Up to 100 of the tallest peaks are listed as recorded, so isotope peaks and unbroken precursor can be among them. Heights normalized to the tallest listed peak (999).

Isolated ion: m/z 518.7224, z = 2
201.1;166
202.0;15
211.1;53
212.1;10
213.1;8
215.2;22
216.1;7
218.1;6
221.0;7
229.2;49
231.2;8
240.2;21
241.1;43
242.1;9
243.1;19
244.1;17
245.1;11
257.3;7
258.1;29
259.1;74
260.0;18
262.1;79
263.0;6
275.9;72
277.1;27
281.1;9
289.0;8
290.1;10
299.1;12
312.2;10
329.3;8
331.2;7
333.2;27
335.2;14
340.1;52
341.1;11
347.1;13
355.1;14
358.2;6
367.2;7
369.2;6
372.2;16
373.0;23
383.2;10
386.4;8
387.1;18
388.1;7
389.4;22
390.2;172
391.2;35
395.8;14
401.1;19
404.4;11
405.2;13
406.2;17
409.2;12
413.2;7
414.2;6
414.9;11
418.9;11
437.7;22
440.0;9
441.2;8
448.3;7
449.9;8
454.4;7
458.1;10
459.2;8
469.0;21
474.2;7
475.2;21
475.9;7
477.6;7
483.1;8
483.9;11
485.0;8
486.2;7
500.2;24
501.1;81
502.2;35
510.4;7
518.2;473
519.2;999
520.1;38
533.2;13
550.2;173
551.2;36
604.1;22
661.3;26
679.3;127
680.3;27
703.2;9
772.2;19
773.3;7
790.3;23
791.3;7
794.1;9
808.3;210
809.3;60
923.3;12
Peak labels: 262.1 y2, 333.2 y3, 390.2 y4, 550.2 y5, 275.9 y5(2+), 679.3 y6, 808.3 y7, 229.2 b2, 358.2 b3, 372.2 y4-H2O, 533.2 y5-NH3, 790.3 y7-H2O, 211.1 b2-H2O, 340.1 b3-H2O, 201.1 a2, 391.2 y4 M+1, 551.2 y5 M+1, 680.3 y6 M+1, 809.3 y7 M+1
What it could be:
1. EVEEC[+57.0215]GASR | 0.99
Formula: C39H65N13O18S | Calculated mass: 1035.4291 Da | Error: +1.1 ppm | Explained intensity: 35% | Source protein: Aminopyrimidine aminohydrolase (tenA, P25052) | Position in protein: 225-233 | Species: Bacillus subtilis | Neutral mass: 1035.430 Da | Residues whose order the peaks leave open: E1-V2, S8-R9

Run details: Biological source: Bacillus subtilis subsp. subtilis NCIB 3610 = ATCC 6051 = DSM 10. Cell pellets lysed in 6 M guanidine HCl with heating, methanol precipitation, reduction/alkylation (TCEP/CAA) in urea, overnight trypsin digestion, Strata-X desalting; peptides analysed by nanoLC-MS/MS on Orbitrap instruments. Conditions of this sample: strain: NCIB 3610; material: pellicle biofilm cells; time: 32 h. For digestion, trypsin was used. Tandem mass spectra were obtained by HCD. Fragments were measured at unit resolution, so match them within 0.5 m/z.